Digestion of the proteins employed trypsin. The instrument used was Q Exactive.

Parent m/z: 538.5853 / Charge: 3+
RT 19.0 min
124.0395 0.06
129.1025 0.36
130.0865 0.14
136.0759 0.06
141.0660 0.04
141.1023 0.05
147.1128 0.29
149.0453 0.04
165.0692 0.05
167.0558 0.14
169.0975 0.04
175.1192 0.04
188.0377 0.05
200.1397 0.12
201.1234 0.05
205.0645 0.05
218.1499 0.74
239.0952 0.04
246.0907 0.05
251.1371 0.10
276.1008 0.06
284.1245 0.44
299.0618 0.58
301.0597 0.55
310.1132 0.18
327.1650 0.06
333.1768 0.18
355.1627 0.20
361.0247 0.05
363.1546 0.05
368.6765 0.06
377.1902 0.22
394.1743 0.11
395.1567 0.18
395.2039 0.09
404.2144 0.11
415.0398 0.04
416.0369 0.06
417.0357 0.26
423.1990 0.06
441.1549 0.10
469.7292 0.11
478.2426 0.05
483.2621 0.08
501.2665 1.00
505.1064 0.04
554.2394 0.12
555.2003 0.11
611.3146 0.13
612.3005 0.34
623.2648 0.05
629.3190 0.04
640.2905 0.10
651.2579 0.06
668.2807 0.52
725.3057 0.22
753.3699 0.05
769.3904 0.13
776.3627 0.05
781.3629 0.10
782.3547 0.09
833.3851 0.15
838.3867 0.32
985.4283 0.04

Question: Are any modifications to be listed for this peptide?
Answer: Yes. What should be reported: oxidation on M9.

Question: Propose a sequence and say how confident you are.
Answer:
* IGDHMNIGM[Oxidation]QPADAK (0.99)

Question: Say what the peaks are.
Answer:
y1	147.11
y2	218.15
y3	333.18
y4	404.21
y5	501.27
y5(2+)	251.14
y6	629.32
y7	776.36
y8	833.39
b4	423.20
b5	554.24
b6	668.28
b7	781.36
b8	838.39
b9	985.43
y1-18	129.10
y1-17	130.09
y2-18	200.14
y2-17	201.12
y6-18	611.31
y6-17	612.30
b6-17	651.26
a4	395.20
a6	640.29
a7	753.37
internal PA-28	141.10
internal PA	169.10
internal GM[Oxidation]	205.06
internal MN	246.09
internal M[Oxidation]Q	276.10
internal PAD	284.12
internal GDH	310.11
internal PADA	355.16
internal GDHM	441.15

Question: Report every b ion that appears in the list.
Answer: b4, b5, b6, b7, b8 and b9.